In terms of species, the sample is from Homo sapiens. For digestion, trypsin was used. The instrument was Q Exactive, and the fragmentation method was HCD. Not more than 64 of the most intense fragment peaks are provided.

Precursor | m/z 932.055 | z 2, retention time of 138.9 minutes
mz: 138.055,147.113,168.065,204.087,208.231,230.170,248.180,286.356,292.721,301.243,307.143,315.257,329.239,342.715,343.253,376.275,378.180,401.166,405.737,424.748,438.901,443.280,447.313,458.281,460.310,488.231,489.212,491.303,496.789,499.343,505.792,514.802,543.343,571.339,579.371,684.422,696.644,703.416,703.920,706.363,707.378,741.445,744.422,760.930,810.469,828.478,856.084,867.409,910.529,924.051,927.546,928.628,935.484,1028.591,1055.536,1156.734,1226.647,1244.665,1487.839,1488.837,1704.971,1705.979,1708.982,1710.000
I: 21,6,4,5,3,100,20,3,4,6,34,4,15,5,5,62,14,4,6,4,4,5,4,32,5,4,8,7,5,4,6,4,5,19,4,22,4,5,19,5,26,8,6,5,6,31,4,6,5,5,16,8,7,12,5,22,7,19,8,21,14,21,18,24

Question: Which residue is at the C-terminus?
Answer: The residue is lysine (K).

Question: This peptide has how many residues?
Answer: It has 10 residues.

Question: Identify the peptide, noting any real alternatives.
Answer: (tmt)-LDIK(tmt)LDSEDK(tmt)
Match confidence: 98%
Other contenders: none in contention

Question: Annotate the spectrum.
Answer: 376.275 y1; 491.303 y2; 707.378 y4; 935.484 y6; 703.416 y8++; 760.930 y9++; 343.253 b1; 458.281 b2; 928.628 b4; 1156.734 b6; 1487.839 b9; 744.422 b9++; 315.257 a1; 230.170 whole tag

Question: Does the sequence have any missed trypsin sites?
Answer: Cleavage did not occur after K4; the total is 1.

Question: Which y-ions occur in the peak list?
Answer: y1, y2, y4, y6, y8 and y9.